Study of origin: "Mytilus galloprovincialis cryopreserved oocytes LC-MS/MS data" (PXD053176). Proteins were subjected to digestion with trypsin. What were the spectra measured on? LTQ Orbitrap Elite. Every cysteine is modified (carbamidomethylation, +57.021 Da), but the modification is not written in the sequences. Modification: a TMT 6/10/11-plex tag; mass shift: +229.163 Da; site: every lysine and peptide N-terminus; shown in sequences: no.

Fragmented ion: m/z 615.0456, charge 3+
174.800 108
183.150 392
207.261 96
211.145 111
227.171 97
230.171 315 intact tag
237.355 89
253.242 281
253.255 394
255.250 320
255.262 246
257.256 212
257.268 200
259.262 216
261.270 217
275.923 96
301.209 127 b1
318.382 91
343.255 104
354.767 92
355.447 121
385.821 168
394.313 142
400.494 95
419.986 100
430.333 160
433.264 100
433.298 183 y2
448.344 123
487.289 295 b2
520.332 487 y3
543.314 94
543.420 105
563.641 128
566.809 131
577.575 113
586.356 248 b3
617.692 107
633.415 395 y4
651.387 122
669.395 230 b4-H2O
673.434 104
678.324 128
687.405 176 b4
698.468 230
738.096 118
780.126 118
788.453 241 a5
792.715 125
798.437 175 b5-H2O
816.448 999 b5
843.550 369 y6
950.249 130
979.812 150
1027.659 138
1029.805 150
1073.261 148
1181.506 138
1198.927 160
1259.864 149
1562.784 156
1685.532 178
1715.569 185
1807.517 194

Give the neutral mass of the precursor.
1842.115 Da = 3 × (m/z − 1.00728).

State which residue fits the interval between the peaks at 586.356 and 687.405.
Subtraction gives 101.049, which matches the residue mass of threonine (T) (101.048).

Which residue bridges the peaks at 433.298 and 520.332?
The difference is 87.034, which corresponds to serine (S), residue mass 87.032.

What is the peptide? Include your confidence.
AWVTEIAPLISGK
Estimated probability: 99%

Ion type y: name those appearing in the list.
y2, y3, y4 and y6.